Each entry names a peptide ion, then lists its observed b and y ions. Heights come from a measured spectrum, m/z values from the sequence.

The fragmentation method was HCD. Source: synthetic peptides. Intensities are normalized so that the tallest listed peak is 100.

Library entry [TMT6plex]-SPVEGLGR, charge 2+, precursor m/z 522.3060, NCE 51
175.119 = 94 y1
232.140 = 22 y2
266.148 = 10 y5++
317.202 = 100 b1
345.224 = 7 y3
402.246 = 75 y4
414.255 = 9 b2
513.323 = 49 b3
531.289 = 14 y5
630.357 = 10 y6
642.366 = 37 b4
699.387 = 28 b5
727.410 = 22 y7

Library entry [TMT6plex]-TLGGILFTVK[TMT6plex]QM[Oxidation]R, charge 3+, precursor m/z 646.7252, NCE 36
175.119 = 48 y1
331.218 = 41 b1
444.302 = 21 b2
501.323 = 10 b3
504.297 = 3 y6++
558.345 = 48 b4
577.831 = 3 y7++
634.373 = 3 y8++
671.429 = 100 b5
744.981 = 41 b10++
747.937 = 7 y11++
784.513 = 69 b6
804.479 = 10 y12++
807.471 = 3 y4
809.011 = 28 b11++
882.528 = 14 b12++
906.539 = 3 y5
931.581 = 17 b7
1007.587 = 7 y6
1032.629 = 10 b8
1131.698 = 3 b9
1154.655 = 3 y7

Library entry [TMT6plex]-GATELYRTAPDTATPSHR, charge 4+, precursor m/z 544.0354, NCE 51
156.593 = 3 y2++
175.119 = 88 y1
248.635 = 14 y4++
287.192 = 18 b1
312.178 = 20 y2
358.229 = 21 b2
399.210 = 50 y3
459.276 = 24 b3
496.263 = 100 y4
510.787 = 27 b7++
561.311 = 25 b8++
588.319 = 69 b4
596.830 = 18 b9++
597.310 = 21 y5
645.356 = 8 b10++
668.347 = 6 y6
701.403 = 46 b5
702.870 = 80 b11++
864.466 = 15 b6

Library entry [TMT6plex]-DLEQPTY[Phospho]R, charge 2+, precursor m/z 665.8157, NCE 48
175.119 = 73 y1
345.197 = 100 b1
418.149 = 16 y2
458.281 = 37 b2
519.196 = 2 y3
587.324 = 50 b3
616.249 = 16 y4
715.382 = 21 b4
744.308 = 1 y5
873.350 = 1 y6
986.434 = 7 y7

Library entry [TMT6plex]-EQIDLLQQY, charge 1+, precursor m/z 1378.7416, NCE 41
182.081 = 1 y1
359.213 = 35 b1
487.271 = 40 b2
600.355 = 10 b3
715.382 = 100 b4
828.466 = 11 b5
941.551 = 3 b6

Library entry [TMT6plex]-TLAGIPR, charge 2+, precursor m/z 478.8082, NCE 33
175.119 = 43 y1
272.172 = 33 y2
331.218 = 29 b1
442.277 = 15 y4
444.302 = 17 b2
513.314 = 24 y5
515.339 = 17 b3
572.361 = 91 b4
626.398 = 32 y6
685.445 = 100 b5
782.497 = 5 b6

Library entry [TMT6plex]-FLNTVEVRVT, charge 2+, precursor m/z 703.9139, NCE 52
120.066 = 5 y1
219.134 = 5 y2
375.235 = 3 y3
377.239 = 100 b1
474.303 = 21 y4
490.323 = 59 b2
603.346 = 6 y5
604.366 = 89 b3
702.414 = 2 y6
705.413 = 39 b4
804.482 = 8 b5
917.505 = 3 y8
933.524 = 4 b6
1032.593 = 2 b7
1188.694 = 2 b8

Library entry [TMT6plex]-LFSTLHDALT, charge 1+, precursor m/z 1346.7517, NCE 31
343.254 = 1 b1
490.323 = 2 b2
577.355 = 2 b3
678.402 = 5 b4
791.486 = 4 b5
928.545 = 3 b6
1043.572 = 100 b7
1114.609 = 4 b8
1227.693 = 22 b9

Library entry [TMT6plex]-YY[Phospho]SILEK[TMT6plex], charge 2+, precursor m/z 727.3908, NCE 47
366.247 = 7 y4++
376.276 = 83 y1
393.234 = 100 b1
505.318 = 45 y2
618.402 = 40 y3
636.263 = 43 b2
723.295 = 60 b3
731.486 = 8 y4
818.518 = 10 y5
836.379 = 24 b4
949.463 = 11 b5
1078.506 = 4 b6

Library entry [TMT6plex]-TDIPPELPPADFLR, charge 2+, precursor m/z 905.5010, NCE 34
175.119 = 8 y1
331.218 = 6 b1
435.271 = 26 y3
446.245 = 100 b2
550.298 = 2 y4
559.329 = 61 b3
626.340 = 13 y11++
656.382 = 6 b4
718.388 = 2 y6
815.441 = 16 y7
882.477 = 9 b6
928.525 = 9 y8
995.561 = 11 b7
1057.568 = 2 y9
1154.620 = 8 y10
1251.673 = 40 y11
1364.757 = 9 y12
1375.731 = 2 b11
1479.784 = 1 y13

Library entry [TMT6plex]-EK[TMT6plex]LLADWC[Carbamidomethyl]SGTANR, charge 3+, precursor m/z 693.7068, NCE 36
175.119 = 18 y1
289.162 = 3 y2
358.739 = 10 b2++
359.213 = 7 b1
360.199 = 3 y3
415.281 = 25 b3++
461.247 = 2 y4
471.823 = 32 b4++
507.342 = 15 b5++
518.268 = 8 y5
564.855 = 100 b6++
605.300 = 18 y6
657.895 = 12 b7++
716.471 = 2 b2
737.910 = 11 b8++
765.331 = 20 y7
781.426 = 5 b9++
809.937 = 7 b10++
829.555 = 3 b3
860.461 = 6 b11++
860.954 = 10 y13++
942.639 = 3 b4
951.410 = 51 y8
953.001 = 10 b13++
1013.676 = 2 b5
1066.437 = 14 y9
1128.703 = 7 b6
1137.474 = 18 y10
1250.558 = 8 y11
1314.782 = 1 b7
1363.642 = 4 y12

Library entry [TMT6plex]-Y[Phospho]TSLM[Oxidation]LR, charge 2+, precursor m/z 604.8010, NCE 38
175.119 = 100 y1
288.203 = 27 y2
435.238 = 2 y3
473.200 = 18 b1
548.323 = 2 y4
574.248 = 10 b2
661.280 = 29 b3
736.402 = 3 y6
774.364 = 45 b4
921.399 = 10 b5
1034.483 = 5 b6

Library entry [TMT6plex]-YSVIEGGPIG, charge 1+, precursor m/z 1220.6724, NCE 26
286.176 = 3 y3
343.198 = 1 y4
393.234 = 10 b1
480.266 = 13 b2
529.262 = 3 y6
579.334 = 44 b3
642.346 = 4 y7
692.418 = 64 b4
741.414 = 1 y8
821.461 = 100 b5
828.446 = 3 y9
878.482 = 46 b6
935.504 = 89 b7
1032.556 = 7 b8
1145.640 = 62 b9

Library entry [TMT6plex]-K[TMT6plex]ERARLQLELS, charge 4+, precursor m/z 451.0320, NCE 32
106.050 = 12 y1
219.134 = 2 y2
404.936 = 1 b6+++
447.622 = 4 b7+++
485.317 = 6 b8+++
528.331 = 100 b9+++
566.026 = 11 b10+++
791.993 = 3 b9++